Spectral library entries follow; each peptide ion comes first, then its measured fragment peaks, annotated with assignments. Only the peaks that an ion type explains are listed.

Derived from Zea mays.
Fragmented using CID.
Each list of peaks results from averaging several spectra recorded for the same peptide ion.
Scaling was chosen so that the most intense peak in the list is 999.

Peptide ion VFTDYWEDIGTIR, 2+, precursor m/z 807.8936
219.145; 142 = a2 | 247.140; 188 = b2 | 346.136; 97 = internal FTD-H2O | 348.185; 124 = b3 | 364.143; 95 = internal FTD |
380.138; 108 = internal TDY | 389.244; 87 = y3 | 445.200; 89 = b4-H2O | 446.265; 381 = y4 | 463.211; 243 = b4 |
527.207; 105 = internal FTDY | 559.347; 300 = y5 | 566.216; 83 = internal TDYW | 576.778; 83 = y9++ | 598.277; 293 = a5 |
608.262; 90 = b5-H2O | 626.273; 240 = b5 | 674.373; 522 = y6 | 675.809; 87 = y11-H2O++ | 684.813; 126 = y11++ |
685.310; 133 = y11++ isotope | 749.343; 83 = y12-H2O++ | 749.844; 93 = y12-NH3++ | 758.351; 170 = y12++ | 784.356; 100 = a6 |
785.403; 72 = y7-H2O | 794.335; 70 = b6-H2O | 798.877; 417 = precursor-H2O++ | 803.414; 908 = y7 | 812.351; 147 = b6 |
923.370; 65 = b7-H2O | 941.393; 78 = b7 | 989.491; 999 = y8 | 1056.417; 62 = b8 | 1152.555; 299 = y9 |
1267.579; 210 = y10 | 1368.626; 281 = y11
ID confidence: very high

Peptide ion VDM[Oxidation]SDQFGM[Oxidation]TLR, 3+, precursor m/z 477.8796
120.080; 740 = imm(F) | 362.147; 491 = b3 | 472.291; 981 = y4-CH4SO | 529.313; 873 = y5-CH4SO | 536.206; 491 = a5 |
536.286; 491 = y4 | 564.190; 561 = b5 | 575.285; 369 = y5-H2O | 593.307; 990 = y5 | 600.264; 491 = y10-H2O++ |
609.279; 491 = y10++ | 628.253; 432 = b6-CH4SO | 676.372; 491 = y6-CH4SO | 692.255; 999 = b6 | 740.374; 694 = y6 |
775.329; 491 = b7-CH4SO | 896.328; 432 = b8
ID confidence: very high